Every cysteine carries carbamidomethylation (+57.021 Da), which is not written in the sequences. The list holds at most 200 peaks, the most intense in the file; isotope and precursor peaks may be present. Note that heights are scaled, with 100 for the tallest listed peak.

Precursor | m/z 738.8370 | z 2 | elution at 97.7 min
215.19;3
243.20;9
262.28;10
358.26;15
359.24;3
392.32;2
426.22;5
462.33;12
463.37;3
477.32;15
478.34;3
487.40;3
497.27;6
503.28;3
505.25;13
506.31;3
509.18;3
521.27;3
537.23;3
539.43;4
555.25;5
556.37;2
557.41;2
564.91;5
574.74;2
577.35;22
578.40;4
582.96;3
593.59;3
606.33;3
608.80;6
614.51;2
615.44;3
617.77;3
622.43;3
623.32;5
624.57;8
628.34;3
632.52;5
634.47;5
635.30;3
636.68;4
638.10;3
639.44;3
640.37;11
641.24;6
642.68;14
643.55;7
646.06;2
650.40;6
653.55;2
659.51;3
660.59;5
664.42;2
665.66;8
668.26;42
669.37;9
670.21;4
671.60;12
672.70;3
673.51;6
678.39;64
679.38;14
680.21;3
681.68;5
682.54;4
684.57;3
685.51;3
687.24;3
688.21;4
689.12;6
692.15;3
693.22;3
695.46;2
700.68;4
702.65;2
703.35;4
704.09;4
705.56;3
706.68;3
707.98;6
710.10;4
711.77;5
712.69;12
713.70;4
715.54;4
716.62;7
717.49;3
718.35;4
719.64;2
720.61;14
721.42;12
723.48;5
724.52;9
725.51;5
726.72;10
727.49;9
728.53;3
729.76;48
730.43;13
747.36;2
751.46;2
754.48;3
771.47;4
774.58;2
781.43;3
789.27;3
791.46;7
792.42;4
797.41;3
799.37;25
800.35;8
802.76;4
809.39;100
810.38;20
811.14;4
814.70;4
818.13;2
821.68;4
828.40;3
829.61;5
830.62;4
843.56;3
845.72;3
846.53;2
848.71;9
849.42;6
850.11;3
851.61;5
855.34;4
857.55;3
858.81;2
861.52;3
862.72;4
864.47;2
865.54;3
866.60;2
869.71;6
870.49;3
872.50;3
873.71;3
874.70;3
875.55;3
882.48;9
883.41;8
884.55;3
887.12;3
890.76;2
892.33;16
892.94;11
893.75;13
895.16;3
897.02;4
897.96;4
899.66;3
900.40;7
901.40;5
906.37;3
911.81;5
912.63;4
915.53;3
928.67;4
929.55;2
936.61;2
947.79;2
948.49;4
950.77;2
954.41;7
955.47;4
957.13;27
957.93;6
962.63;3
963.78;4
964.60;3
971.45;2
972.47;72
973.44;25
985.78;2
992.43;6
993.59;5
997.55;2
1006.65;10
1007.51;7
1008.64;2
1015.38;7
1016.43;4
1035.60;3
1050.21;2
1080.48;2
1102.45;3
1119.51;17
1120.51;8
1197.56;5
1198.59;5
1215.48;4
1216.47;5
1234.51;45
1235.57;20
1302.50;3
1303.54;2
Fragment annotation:
ion	m/z
a(2)	215.19
b(2)	243.20
y(2)	262.28
b(3) or y(3)-NH3	358.26
y(4)	462.33
y(4) M+1	463.37
a(4)	477.32
b(4)	505.25
b(4) M+1	506.31
y(5)	577.35
y(5) M+1	578.40
a(5)	640.37
b(5)	668.26
b(5) M+1	669.37
y(6)	678.39
y(6) M+1	679.38
parent-H2O++	729.76
b(6)	799.37
b(6) M+1	800.35
y(7)	809.39
y(7) M+1	810.38
b(7)-H2O	882.48
b(7)	900.40
b(7) M+1	901.40
y(8)-H2O	954.41
y(8)	972.47
y(8) M+1	973.44
b(8)	1015.38
b(8) M+1	1016.43
b(9)	1102.45
y(9)	1119.51
y(9) M+1	1120.51
b(10)-H2O	1197.56
b(10)-H2O M+1	1198.59
b(10)	1215.48
y(10)	1234.51
y(10) M+1	1235.57
b(11)	1302.50
b(11) M+1	1303.54
Interpretation: LEDFYMTDSISR
Probability correct: 99%
Mods: none; Formula: C64H97N15O23S; Monoisotopic mass: 1475.6602 Da; Precursor mass error: -0.5 ppm; Explained intensity: 49%; Cleavages seen: 10 of 11; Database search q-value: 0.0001; Measured neutral mass: 1475.659 Da

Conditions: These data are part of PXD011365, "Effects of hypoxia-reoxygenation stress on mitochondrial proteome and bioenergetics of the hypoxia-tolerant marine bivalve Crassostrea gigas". Sample: Magallana gigas. The peptides result from digestion with trypsin. The method of fragmentation was CID. Fragments were measured at unit resolution, so match them within 0.5 m/z.